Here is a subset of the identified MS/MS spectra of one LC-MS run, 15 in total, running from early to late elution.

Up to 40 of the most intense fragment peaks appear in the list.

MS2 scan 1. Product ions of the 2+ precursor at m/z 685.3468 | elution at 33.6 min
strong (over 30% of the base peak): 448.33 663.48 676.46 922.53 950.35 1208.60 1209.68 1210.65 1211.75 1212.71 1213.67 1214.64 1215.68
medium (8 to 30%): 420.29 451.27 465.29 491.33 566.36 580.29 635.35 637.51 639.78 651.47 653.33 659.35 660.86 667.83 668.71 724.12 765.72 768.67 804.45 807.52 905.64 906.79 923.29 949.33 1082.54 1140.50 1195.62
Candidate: (+304.21)-C(+57.02)TLQDC(+57.02)LR - firm
Source protein: Ubiquitin carboxyl-terminal hydrolase 8 (USP8, P40818)
Labelled peaks: 448.33 = y3+, 804.45 = y6+, 465.29 = b1+, 566.36 = b2+, 807.52 = b4+, 922.53 = b5+, 1082.54 = b6+, 1195.62 = b7+, 651.47 = a3+, 676.46 = p-H2O++

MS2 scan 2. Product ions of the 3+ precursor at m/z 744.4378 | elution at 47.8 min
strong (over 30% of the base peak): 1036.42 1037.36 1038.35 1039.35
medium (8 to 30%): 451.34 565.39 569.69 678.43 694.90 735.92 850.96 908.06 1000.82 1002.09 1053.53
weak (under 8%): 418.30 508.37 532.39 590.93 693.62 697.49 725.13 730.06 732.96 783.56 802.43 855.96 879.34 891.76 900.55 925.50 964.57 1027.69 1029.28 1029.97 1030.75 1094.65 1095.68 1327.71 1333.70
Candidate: (+304.21)-LGGPPGPTRPLTSSSAK(+304.21) - good
Source protein: Tether containing UBX domain for GLUT4 (ASPSCR1, Q9BZE9)
Labelled peaks: 451.34 = y1+, 1094.65 = y8+, 850.96 = y14++, 879.34 = y15++, 418.30 = b1+, 532.39 = b3+, 569.69 = b9++, 678.43 = y4-H2O+

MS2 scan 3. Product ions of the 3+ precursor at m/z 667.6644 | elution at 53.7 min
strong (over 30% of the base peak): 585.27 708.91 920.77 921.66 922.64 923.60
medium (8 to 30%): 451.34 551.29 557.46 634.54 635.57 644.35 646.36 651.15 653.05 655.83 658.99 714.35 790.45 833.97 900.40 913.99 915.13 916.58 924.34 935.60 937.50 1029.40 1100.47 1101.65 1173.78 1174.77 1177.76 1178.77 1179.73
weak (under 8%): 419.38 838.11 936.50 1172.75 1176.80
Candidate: (+304.21)-RLPTEAEWEYSC(+57.02)R - firm
Source protein: Formylglycine-generating enzyme (SUMF1, Q8NBK3)
Labelled peaks: 585.27 = y4+, 900.40 = y6+, 1029.40 = y7+, 1100.47 = y8+, 644.35 = b8++, 708.91 = b9++, 790.45 = b10++, 833.97 = b11++, 913.99 = b12++, 557.46 = b2-NH3+, 635.57 = b8-H2O++, 714.35 = y5+ or y11++

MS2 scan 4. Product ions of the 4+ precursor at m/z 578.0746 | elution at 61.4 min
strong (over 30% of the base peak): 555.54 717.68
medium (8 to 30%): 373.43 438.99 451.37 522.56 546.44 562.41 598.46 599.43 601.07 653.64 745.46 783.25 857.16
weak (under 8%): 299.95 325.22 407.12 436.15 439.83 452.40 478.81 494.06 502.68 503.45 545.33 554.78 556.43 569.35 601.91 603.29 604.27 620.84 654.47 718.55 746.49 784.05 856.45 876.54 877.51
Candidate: (+304.21)-NEEK(+304.21)PVQMM(+15.99)FK(+304.21) - firm
Source protein: Serpin B6 (SERPINB6, P35237)
Labelled peaks: 451.37 = y1+, 598.46 = y2+, 745.46 = y3+, 373.43 = y3++, 876.54 = y4+, 438.99 = y4++, 601.07 = y7++, 555.54 = b4++, 653.64 = b6++, 717.68 = b7++, 783.25 = b8++, 856.45 = b9++, 452.40 = y1+ iso1, 599.43 = y2+ iso1, 746.49 = y3+ iso1, 877.51 = y4+ iso1

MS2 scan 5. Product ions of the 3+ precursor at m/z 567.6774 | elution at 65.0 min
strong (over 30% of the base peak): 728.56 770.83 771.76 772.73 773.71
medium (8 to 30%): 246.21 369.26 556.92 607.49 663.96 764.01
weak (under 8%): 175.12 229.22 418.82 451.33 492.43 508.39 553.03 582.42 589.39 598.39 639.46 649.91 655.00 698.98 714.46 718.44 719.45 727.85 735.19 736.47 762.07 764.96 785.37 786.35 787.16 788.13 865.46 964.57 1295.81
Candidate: (+304.21)-K(+304.21)VFETLEAR - firm
Source protein: Nuclear factor NF-kappa-B p105 subunit (NFKB1, P19838)
Labelled peaks: 175.12 = y1+, 246.21 = y2+, 589.39 = y5+, 718.44 = y6+, 865.46 = y7+, 964.57 = y8+, 369.26 = b1++, 418.82 = b2++, 492.43 = b3++, 556.92 = b4++, 607.49 = b5++, 663.96 = b6++, 728.56 = b7++, 764.01 = b8++, 598.39 = b5-H2O++, 655.00 = b6-H2O++

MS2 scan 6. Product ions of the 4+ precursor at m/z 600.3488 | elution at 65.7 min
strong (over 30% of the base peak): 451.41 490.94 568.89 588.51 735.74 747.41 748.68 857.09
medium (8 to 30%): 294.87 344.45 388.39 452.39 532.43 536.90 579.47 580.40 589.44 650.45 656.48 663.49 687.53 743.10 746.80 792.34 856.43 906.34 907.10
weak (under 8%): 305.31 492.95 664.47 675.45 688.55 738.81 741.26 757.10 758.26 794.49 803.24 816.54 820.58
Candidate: (+304.21)-QVMMENK(+304.21)LEVHK(+304.21) - firm
Source protein: Ubiquitin carboxyl-terminal hydrolase 47 (USP47, Q96K76)
Labelled peaks: 451.41 = y1+, 588.51 = y2+, 294.87 = y2++, 687.53 = y3+, 344.45 = y3++, 816.54 = y4+, 738.81 = y7++, 492.95 = y7+++, 803.24 = y8++, 579.47 = y9+++, 656.48 = y11+++, 532.43 = b2+, 663.49 = b3+, 794.49 = b4+, 735.74 = b7++, 792.34 = b8++, 856.43 = b9++, 906.34 = b10++, 452.39 = y1+ iso1, 664.47 = b3+ iso1, 688.55 = y3+ iso1

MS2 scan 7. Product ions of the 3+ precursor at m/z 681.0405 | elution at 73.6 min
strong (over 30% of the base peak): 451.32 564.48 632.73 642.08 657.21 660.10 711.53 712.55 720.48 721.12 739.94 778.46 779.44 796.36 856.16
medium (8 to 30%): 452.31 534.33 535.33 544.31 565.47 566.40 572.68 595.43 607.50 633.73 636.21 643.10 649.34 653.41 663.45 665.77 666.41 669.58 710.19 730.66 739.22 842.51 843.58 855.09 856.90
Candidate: (+304.21)-EDGATPPDGSVFIK(+304.21) - good
Source protein: Tetratricopeptide repeat protein 33 (TTC33, Q6PID6)
Labelled peaks: 451.32 = y1+, 564.48 = y2+, 711.53 = y3+, 632.73 = y9++, 778.46 = b5+, 544.31 = b8++, 796.36 = b13++, 607.50 = b10-H2O++, 535.33 = y7++ or b8-H2O++, 452.31 = y1+ iso1, 565.47 = y2+ iso1, 712.55 = y3+ iso1, 779.44 = b5+ iso1

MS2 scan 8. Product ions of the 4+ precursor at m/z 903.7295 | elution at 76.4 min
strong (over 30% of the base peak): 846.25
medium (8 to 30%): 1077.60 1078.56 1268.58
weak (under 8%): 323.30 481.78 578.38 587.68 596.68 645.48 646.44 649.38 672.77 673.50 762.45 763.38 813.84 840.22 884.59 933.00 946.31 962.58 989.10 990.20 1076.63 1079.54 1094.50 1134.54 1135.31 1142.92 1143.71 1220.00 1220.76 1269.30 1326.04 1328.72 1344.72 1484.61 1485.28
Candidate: (+304.21)-DSAAGGQADPPGPPLLSK(+304.21)PGDEDDAPPK(+304.21) - good
Source protein: AT-rich interactive domain-containing protein 1B (ARID1B, Q8NFD5)
Labelled peaks: 645.48 = y3+, 1344.72 = y10+, 1142.92 = y16++, 1220.00 = y18++, 813.84 = y18+++, 1268.58 = y19++, 846.25 = y19+++, 884.59 = y20+++, 578.38 = b3+, 649.38 = b4+, 962.58 = b8+, 1077.60 = b9+, 1328.72 = b12+, 1269.30 = b21++, 1484.61 = b25++, 646.44 = y3+ iso1, 1078.56 = b9+ iso1

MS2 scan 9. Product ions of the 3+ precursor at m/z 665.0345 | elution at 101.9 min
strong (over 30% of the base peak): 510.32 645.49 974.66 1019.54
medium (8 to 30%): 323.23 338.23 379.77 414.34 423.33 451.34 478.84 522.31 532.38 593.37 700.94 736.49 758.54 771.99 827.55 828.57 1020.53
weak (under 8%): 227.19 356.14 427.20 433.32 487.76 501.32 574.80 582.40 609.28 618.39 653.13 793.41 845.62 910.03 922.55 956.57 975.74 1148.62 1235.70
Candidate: (+304.21)-QVLLSEPEEAAALYR - firm
Source protein: Acylamino-acid-releasing enzyme (APEH, P13798)
Labelled peaks: 338.23 = y2+, 451.34 = y3+, 522.31 = y4+, 593.37 = y5+, 793.41 = y7+, 922.55 = y8+, 1019.54 = y9+, 510.32 = y9++, 1148.62 = y10+, 574.80 = y10++, 1235.70 = y11+, 618.39 = y11++, 532.38 = b2+, 645.49 = b3+, 323.23 = b3++, 758.54 = b4+, 379.77 = b4++, 845.62 = b5+, 423.33 = b5++, 974.66 = b6+, 700.94 = b10++, 736.49 = b11++, 910.03 = b14++, 501.32 = y9-H2O++, 609.28 = y11-H2O++, 827.55 = b5-H2O+, 956.57 = b6-H2O+, 771.99 = b12++ or y14-H2O++, 828.57 = b5-NH3+ or b13++, 975.74 = b6+ iso1, 1020.53 = y9+ iso1

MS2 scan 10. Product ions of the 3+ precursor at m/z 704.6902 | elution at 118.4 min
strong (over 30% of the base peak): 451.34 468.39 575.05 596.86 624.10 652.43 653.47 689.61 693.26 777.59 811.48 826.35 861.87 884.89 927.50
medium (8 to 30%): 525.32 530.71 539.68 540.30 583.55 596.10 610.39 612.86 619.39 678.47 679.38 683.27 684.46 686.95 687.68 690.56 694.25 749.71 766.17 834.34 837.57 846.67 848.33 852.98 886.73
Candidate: (+304.21)-YLAPSNQSVEQEAMQL - good
Source protein: GPN-loop GTPase 2 (GPN2, Q9H9Y4)
Labelled peaks: 848.33 = y7+, 468.39 = b1+, 652.43 = b3+, 583.55 = b8++, 826.35 = b12++, 861.87 = b13++, 653.47 = b3+ iso1

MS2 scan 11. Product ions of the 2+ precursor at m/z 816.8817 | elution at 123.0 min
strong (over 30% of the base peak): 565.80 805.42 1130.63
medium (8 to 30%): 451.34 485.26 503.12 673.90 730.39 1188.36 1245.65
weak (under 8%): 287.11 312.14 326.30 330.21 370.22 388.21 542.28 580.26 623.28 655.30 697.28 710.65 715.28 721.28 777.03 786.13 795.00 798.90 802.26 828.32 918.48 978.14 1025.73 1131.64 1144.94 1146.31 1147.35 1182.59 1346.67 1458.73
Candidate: (+42.01)-MLTDPDLPQEFER - firm
Source protein: Transcription factor SOX-5 (SOX5, P35711)
Labelled peaks: 451.34 = y3+, 580.26 = y4+, 805.42 = y6+, 918.48 = y7+, 1130.63 = y9+, 565.80 = y9++, 1245.65 = y10+, 623.28 = y10++, 1346.67 = y11+, 673.90 = y11++, 730.39 = y12++, 388.21 = b3+, 503.12 = b4+, 715.28 = b6+, 828.32 = b7+, 1182.59 = b10+, 1458.73 = b12+, 370.22 = b3-H2O+, 485.26 = b4-H2O+, 697.28 = b6-H2O+, 1131.64 = y9+ iso1

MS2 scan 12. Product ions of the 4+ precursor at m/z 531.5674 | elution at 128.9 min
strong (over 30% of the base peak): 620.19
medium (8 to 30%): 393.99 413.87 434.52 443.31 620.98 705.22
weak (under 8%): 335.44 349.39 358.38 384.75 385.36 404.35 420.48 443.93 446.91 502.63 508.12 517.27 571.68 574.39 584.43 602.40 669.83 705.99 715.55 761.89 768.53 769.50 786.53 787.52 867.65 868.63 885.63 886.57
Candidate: (+304.21)-VPTLAVPAISLPDDVRR - good
Source protein: DNA (cytosine-5)-methyltransferase 1 (DNMT1, P26358)
Labelled peaks: 620.19 = y11++, 413.87 = y11+++, 705.22 = y13++, 786.53 = b5+, 393.99 = b5++, 885.63 = b6+, 443.31 = b6++, 768.53 = b5-H2O+, 867.65 = b6-H2O+, 769.50 = b5-H2O+ iso1, 787.52 = b5+ iso1, 868.63 = b6-H2O+ iso1, 886.57 = b6+ iso1

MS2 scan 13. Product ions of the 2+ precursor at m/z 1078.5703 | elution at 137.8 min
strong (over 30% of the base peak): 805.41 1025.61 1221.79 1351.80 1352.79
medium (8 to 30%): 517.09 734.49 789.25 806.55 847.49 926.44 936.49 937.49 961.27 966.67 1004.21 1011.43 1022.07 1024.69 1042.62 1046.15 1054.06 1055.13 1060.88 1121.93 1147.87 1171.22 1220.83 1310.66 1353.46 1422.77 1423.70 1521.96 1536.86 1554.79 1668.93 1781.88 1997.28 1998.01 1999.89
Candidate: (+304.21)-ALNSDMPLYILSSSQGR - good
Source protein: Nonsense-mediated mRNA decay factor SMG8 (SMG8, Q8ND04)
Labelled peaks: 734.49 = y7+, 847.49 = y8+, 1220.83 = y11+, 1351.80 = y12+, 805.41 = b5+, 936.49 = b6+, 1422.77 = b10+, 1536.86 = y14-NH3+, 806.55 = b5+ iso1, 1423.70 = b10+ iso1

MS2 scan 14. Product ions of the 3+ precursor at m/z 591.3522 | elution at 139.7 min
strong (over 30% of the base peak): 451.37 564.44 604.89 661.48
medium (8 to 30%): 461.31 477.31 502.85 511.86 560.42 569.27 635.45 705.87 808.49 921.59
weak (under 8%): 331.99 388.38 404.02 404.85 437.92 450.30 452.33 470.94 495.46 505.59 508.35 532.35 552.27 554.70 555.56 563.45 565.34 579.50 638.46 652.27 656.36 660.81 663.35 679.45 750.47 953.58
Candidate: (+304.21)-LNFELTDALK(+304.21) - firm
Source protein: Carnitine O-palmitoyltransferase 2, mitochondrial (CPT2, P23786)
Labelled peaks: 451.37 = y1+, 564.44 = y2+, 635.45 = y3+, 750.47 = y4+, 532.35 = b2+, 679.45 = b3+, 808.49 = b4+, 921.59 = b5+, 461.31 = b5++, 511.86 = b6++, 569.27 = b7++, 604.89 = b8++, 502.85 = b6-H2O++, 560.42 = b7-H2O++, 661.48 = b9++ or b3-H2O+, 565.34 = y2+ iso1

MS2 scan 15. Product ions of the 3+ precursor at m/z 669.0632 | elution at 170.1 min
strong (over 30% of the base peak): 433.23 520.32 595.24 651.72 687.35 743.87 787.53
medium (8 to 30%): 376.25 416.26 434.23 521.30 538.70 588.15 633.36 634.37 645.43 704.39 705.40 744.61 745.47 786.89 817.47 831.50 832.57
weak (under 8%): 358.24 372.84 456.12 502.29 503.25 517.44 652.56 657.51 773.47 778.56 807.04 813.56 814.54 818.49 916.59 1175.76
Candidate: (+304.21)-VIQVSPFLLALSGNSR - firm
Source protein: Ribonuclease P protein subunit p14 (RPP14, O95059)
Labelled peaks: 376.25 = y3+, 433.23 = y4+, 520.32 = y5+, 633.36 = y6+, 704.39 = y7+, 817.47 = y8+, 588.15 = y11++, 517.44 = b2+, 645.43 = b3+, 744.61 = b4+, 372.84 = b4++, 831.50 = b5+, 595.24 = b8++, 651.72 = b9++, 743.87 = b11++, 786.89 = b12++, 358.24 = y3-H2O+, 502.29 = y5-H2O+, 813.56 = b5-H2O+, 416.26 = y4-NH3+ or b5++, 687.35 = b10++ or y7-NH3+, 434.23 = y4+ iso1, 521.30 = y5+ iso1, 634.37 = y6+ iso1, 818.49 = y8+ iso1, 832.57 = b5+ iso1

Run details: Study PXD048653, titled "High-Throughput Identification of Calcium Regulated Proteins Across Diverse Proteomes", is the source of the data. Sample species: Homo sapiens. HEK293T lysate mixed with EGTA, CaCl2, MgCl2 or both, heated 42-62 °C, soluble fraction collected; reduced, alkylated, SP3 cleanup, LysC/trypsin digestion, TMTpro labelling, fractionation; Orbitrap Eclipse LC-MS/MS. Recorded for this sample: strain: HEK293T; material: cell lysate, soluble fraction after heating; treatment: thermal gradient 42-62 °C (PISA); fraction: 2. Cleaved with trypsin. Fragment spectra were generated by CID and measured on Orbitrap Eclipse. The fragment scans are low resolution (about ±0.5 m/z).